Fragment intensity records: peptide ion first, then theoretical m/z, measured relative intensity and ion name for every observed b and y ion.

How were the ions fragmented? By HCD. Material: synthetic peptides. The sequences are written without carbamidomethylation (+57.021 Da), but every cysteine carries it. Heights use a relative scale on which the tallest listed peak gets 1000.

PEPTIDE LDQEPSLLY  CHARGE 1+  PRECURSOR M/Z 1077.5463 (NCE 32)
- 592.334 | 1000 "y5"
- 357.177 | 998 "b3"
- 486.219 | 782 "b4"
- 783.388 | 355 "b7"
- 229.118 | 297 "b2"
- 295.165 | 284 "y2"
- 670.304 | 248 "b6"
- 408.249 | 115 "y3"
- 583.272 | 103 "b5"
- 495.281 | 97 "y4"
- 896.472 | 91 "b8"
- 182.081 | 62 "y1"

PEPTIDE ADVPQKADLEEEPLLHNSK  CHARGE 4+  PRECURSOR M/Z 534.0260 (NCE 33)
- 808.468 | 1000 "y7"
- 404.737 | 870 "y7^2"
- 598.331 | 479 "y5"
- 485.247 | 433 "y4"
- 616.655 | 406 "y16^3"
- 187.071 | 322 "b2"
- 811.923 | 216 "y14^2"
- 348.188 | 206 "y3"
- 711.415 | 181 "y6"
- 937.510 | 110 "y8"
- 286.140 | 109 "b3"
- 147.113 | 92 "y1"
- 1066.553 | 90 "y9"
- 243.127 | 82 "y4^2"
- 747.875 | 72 "y13^2"
- 938.494 | 69 "b9"
- 234.145 | 62 "y2"
- 825.410 | 60 "b8"
- 1067.537 | 54 "b10"
- 924.479 | 51 "y16^2"
- 639.346 | 38 "b6"
- 654.843 | 37 "y11^2"
- 893.455 | 35 "b16^2"
- 299.669 | 30 "y5^2"
- 875.952 | 28 "y15^2"
- 1195.595 | 27 "y10"
- 1196.579 | 22 "b11"
- 469.259 | 21 "y8^2"
- 356.211 | 20 "y6^2"
- 649.678 | 19 "y17^3"
- 383.193 | 17 "b4"
- 710.383 | 11 "b7"
- 584.304 | 10 "y15^3"
- 688.020 | 10 "y18^3"
- 1494.743 | 10 "y13"
- 1308.679 | 10 "y11"

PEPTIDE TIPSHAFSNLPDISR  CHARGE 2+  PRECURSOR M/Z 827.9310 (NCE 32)
- 720.865 | 1000 "y13^2"
- 1048.542 | 629 "y9"
- 1119.579 | 537 "y10"
- 628.823 | 416 "y11^2"
- 901.474 | 358 "y8"
- 587.315 | 276 "y5"
- 1440.723 | 260 "y13"
- 375.235 | 201 "y3"
- 672.339 | 137 "y12^2"
- 814.442 | 110 "y7"
- 1343.670 | 107 "y12"
- 1256.638 | 83 "y11"
- 700.399 | 83 "y6"
- 175.119 | 76 "y1"
- 215.139 | 70 "b2"
- 262.151 | 46 "y2"
- 777.407 | 24 "y14^2"
- 607.320 | 23 "b6"
- 490.262 | 22 "y4"
- 536.283 | 17 "b5"
- 1068.547 | 14 "b10"
- 754.388 | 10 "b7"
- 955.463 | 7 "b9"

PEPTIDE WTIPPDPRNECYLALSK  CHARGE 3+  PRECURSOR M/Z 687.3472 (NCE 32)
- 675.845 | 1000 "y11^2"
- 830.412 | 600 "y14^2"
- 234.145 | 150 "y2"
- 288.134 | 149 "b2"
- 886.954 | 111 "y15^2"
- 781.885 | 100 "y13^2"
- 347.229 | 72 "y3"
- 147.113 | 69 "y1"
- 1350.683 | 54 "y11"
- 937.477 | 49 "y16^2"
- 418.266 | 48 "y4"
- 733.359 | 15 "y12^2"
- 710.351 | 11 "b6"
- 854.444 | 10 "y7"

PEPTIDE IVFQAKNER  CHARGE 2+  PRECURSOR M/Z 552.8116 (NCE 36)
- 892.464 | 1000 "y7"
- 617.337 | 647 "y5"
- 446.735 | 429 "y7^2"
- 745.395 | 400 "y6"
- 213.160 | 295 "b2"
- 546.299 | 206 "y4"
- 175.119 | 203 "y1"
- 496.270 | 155 "y8^2"
- 418.204 | 115 "y3"
- 991.532 | 96 "y8"
- 373.201 | 52 "y6^2"
- 360.228 | 31 "b3"
- 304.162 | 28 "y2"

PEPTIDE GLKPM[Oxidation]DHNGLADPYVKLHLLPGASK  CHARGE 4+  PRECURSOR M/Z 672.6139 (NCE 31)
- 711.927 | 1000 "y13^2"
- 459.256 | 606 "y5"
- 797.083 | 532 "y22^3"
- 633.301 | 509 "b12^2"
- 483.727 | 288 "b9^2"
- 804.959 | 270 "y15^2"
- 822.483 | 251 "y8"
- 540.269 | 244 "b10^2"
- 455.216 | 240 "b8^2"
- 147.113 | 217 "y1"
- 572.340 | 213 "y6"
- 776.084 | 151 "b21^3"
- 411.745 | 145 "y8^2"
- 839.781 | 139 "y23^3"
- 769.440 | 138 "y14^2"
- 384.194 | 135 "b11^3"
- 685.424 | 132 "y7"
- 234.145 | 131 "y2"
- 171.113 | 119 "b2"
- 575.787 | 111 "b11^2"
- 763.359 | 110 "b14^2"
- 398.195 | 102 "b7^2"
- 681.827 | 96 "b13^2"
- 935.567 | 81 "y9"
- 1063.662 | 80 "y10"
- 532.335 | 80 "y10^2"
- 795.382 | 79 "b7"
- 890.012 | 77 "y17^2"
- 474.954 | 76 "y13^3"
- 468.287 | 71 "y9^2"
- 812.893 | 69 "b15^2"
- 818.770 | 56 "b23^3"
- 743.733 | 55 "b20^3"
- 622.657 | 52 "b17^3"
- 581.869 | 46 "y11^2"

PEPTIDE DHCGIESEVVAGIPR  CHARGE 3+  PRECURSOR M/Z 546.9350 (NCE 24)
- 442.277 | 1000 "y4"
- 513.314 | 929 "y5"
- 612.383 | 507 "y6"
- 514.211 | 421 "b9^2"
- 1027.415 | 360 "b9"
- 928.346 | 358 "b8"
- 563.745 | 305 "b10^2"
- 464.677 | 241 "b8^2"
- 306.695 | 148 "y6^2"
- 272.172 | 132 "y2"
- 599.264 | 97 "b11^2"
- 175.119 | 84 "y1"
- 385.256 | 84 "y3"
- 712.272 | 80 "b6"
- 711.451 | 77 "y7"
- 356.229 | 40 "y7^2"
- 583.229 | 39 "b5"
- 627.775 | 35 "b12^2"
- 1126.483 | 33 "b10"
- 799.304 | 30 "b7"
- 253.093 | 28 "b2"
- 257.161 | 26 "y5^2"
- 400.156 | 21 "b7^2"
- 1254.542 | 18 "b12"
- 528.788 | 18 "y10^2"
- 356.640 | 16 "b6^2"

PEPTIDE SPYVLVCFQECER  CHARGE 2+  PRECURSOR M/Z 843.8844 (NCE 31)
- 1028.392 | 1000 "y7"
- 348.155 | 973 "b3"
- 1240.545 | 849 "y9"
- 1127.461 | 846 "y8"
- 447.224 | 514 "b4"
- 868.362 | 305 "y6"
- 185.092 | 296 "b2"
- 560.308 | 288 "b5"
- 1339.613 | 264 "y10"
- 721.293 | 151 "y5"
- 175.119 | 150 "y1"
- 464.192 | 113 "y3"
- 593.235 | 113 "y4"
- 1502.677 | 92 "y11"
- 659.376 | 76 "b6"
- 304.162 | 42 "y2"
- 514.700 | 13 "y7^2"
- 800.368 | 11 "y12^2"
- 564.234 | 8 "y8^2"

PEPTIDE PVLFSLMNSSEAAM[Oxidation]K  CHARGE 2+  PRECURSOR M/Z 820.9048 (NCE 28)
- 197.128 | 1000 "b2"
- 310.213 | 763 "b3"
- 1184.529 | 417 "y11"
- 984.412 | 403 "y9"
- 1331.597 | 324 "y12"
- 853.372 | 304 "y8"
- 457.281 | 213 "b4"
- 1444.681 | 211 "y13"
- 1097.497 | 185 "y10"
- 739.329 | 162 "y7"
- 544.313 | 154 "b5"
- 436.222 | 136 "y4"
- 365.185 | 126 "y3"
- 294.148 | 122 "y2"
- 652.297 | 91 "y6"
- 657.397 | 88 "b6"
- 788.438 | 64 "b7"
- 147.113 | 62 "y1"
- 565.265 | 50 "y5"
- 722.844 | 45 "y13^2"
- 989.512 | 23 "b9"
- 902.480 | 22 "b8"
- 1205.587 | 22 "b11"
- 592.768 | 17 "y11^2"

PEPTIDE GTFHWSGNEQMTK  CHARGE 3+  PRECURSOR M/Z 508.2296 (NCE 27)
- 682.806 | 1000 "y11^2"
- 636.302 | 768 "y5"
- 248.160 | 690 "y2"
- 379.201 | 560 "y3"
- 507.260 | 559 "y4"
- 147.113 | 494 "y1"
- 159.076 | 492 "b2"
- 750.345 | 426 "y6"
- 1080.478 | 421 "y9"
- 807.367 | 418 "y7"
- 773.337 | 387 "b7"
- 609.272 | 320 "y10^2"
- 887.379 | 317 "b8"
- 894.399 | 260 "y8"
- 716.315 | 260 "b6"
- 629.283 | 232 "b5"
- 508.715 | 198 "b9^2"
- 443.204 | 195 "b4"
- 733.330 | 157 "y12^2"
- 387.172 | 143 "b7^2"
- 688.788 | 111 "b12^2"
- 444.193 | 84 "b8^2"
- 358.661 | 84 "b6^2"
- 1016.422 | 83 "b9"
- 572.744 | 80 "b10^2"
- 375.676 | 57 "y6^2"

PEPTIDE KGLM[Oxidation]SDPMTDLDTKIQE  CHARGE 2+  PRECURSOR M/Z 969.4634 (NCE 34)
- 648.302 | 1000 "b6"
- 1092.470 | 357 "b10"
- 276.119 | 327 "y2"
- 876.395 | 269 "b8"
- 831.907 | 253 "b15^2"
- 517.298 | 219 "y4"
- 618.346 | 185 "y5"
- 1320.581 | 183 "b12"
- 299.208 | 179 "b3"
- 977.443 | 165 "b9"
- 1205.554 | 111 "b11"
- 148.060 | 109 "y1"
- 733.373 | 106 "y6"
- 533.275 | 88 "b5"
- 1421.629 | 86 "b13"
- 1290.625 | 82 "y11"
- 389.203 | 75 "y3"
- 446.243 | 68 "b4"
- 546.739 | 50 "b10^2"
- 745.355 | 49 "b7"
- 186.124 | 47 "b2"

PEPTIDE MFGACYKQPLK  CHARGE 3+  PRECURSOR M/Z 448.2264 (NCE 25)
- 606.316 | 1000 "y10^2"
- 532.781 | 891 "y9^2"
- 468.752 | 101 "y7^2"
- 357.250 | 91 "y3"
- 147.113 | 84 "y1"
- 504.271 | 72 "y8^2"
- 279.116 | 56 "b2"
- 776.466 | 46 "y6"
- 613.403 | 39 "y5"
- 936.497 | 24 "y7"
- 485.308 | 23 "y4"
- 260.197 | 10 "y2"
- 1007.534 | 7 "y8"
- 336.138 | 6 "b3"
- 1064.556 | 6 "y9"
- 493.715 | 5 "b8^2"
- 986.422 | 4 "b8"
- 858.364 | 3 "b7"
- 542.241 | 3 "b9^2"
- 388.737 | 2 "y6^2"
- 407.175 | 2 "b4"
- 730.269 | 1 "b6"
- 567.205 | 1 "b5"
- 307.205 | 1 "y5^2"

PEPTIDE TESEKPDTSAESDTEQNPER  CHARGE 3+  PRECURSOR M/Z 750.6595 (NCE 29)
- 401.214 | 1000 "y3"
- 231.098 | 750 "b2"
- 515.257 | 715 "y4"
- 643.316 | 711 "y5"
- 1075.465 | 708 "y9"
- 772.358 | 639 "y6"
- 873.406 | 563 "y7"
- 988.433 | 458 "y8"
- 1010.440 | 354 "y18^2"
- 1046.464 | 307 "b10"
- 975.427 | 238 "b9"
- 1175.506 | 196 "b11"
- 1204.508 | 196 "y10"
- 739.810 | 170 "b14^2"
- 175.119 | 162 "y1"
- 588.257 | 154 "b11^2"
- 575.267 | 128 "b5"
- 689.286 | 112 "b13^2"
- 488.217 | 107 "b9^2"
- 437.207 | 98 "y7^2"
- 631.773 | 93 "b12^2"
- 447.172 | 85 "b4"
- 602.757 | 85 "y10^2"
- 318.130 | 84 "b3"
- 523.735 | 69 "b10^2"